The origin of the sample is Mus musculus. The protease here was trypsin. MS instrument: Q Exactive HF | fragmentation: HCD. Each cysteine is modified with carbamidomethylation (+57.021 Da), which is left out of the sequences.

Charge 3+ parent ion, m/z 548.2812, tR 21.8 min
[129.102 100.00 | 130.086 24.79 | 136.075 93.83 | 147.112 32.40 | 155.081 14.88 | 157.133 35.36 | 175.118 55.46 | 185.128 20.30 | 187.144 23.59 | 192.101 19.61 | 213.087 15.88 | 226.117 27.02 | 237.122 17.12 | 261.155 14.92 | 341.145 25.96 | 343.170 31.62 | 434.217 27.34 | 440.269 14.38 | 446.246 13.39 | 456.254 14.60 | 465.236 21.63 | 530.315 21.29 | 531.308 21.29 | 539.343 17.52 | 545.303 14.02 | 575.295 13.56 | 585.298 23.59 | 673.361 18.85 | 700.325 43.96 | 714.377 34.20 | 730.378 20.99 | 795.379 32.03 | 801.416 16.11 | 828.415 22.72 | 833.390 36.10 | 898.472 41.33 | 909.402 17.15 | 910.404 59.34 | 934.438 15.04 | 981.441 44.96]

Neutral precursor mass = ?
The calculation (m/z − 1.00728) × 3 returns 1641.822 Da.

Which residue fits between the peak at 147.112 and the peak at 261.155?
Taking the difference yields 114.043, in agreement with asparagine (N), residue mass 114.043.

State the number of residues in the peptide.
The peptide has 14 residues.

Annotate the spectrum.
* 129.102 = y1-18
* 130.086 = y1-17
* 147.112 = y1
* 261.155 = y2
* 341.145 = int. PDQ
* 343.170 = b3
* 456.254 = b4
* 465.236 = b8^2
* 585.298 = b5
* 700.325 = b6
* 714.377 = y6
* 828.415 = b7

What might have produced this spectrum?
RADLEDKTPDQLNK 99%

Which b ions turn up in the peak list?
b3, b4, b5, b6, b7 and b8.

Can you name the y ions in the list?
y1, y2 and y6.

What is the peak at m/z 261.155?
It is y2 at m/z 261.155: the last 2 residues (NK), charge 1+.

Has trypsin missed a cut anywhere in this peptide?
Missed sites: 2, after R1 and K7.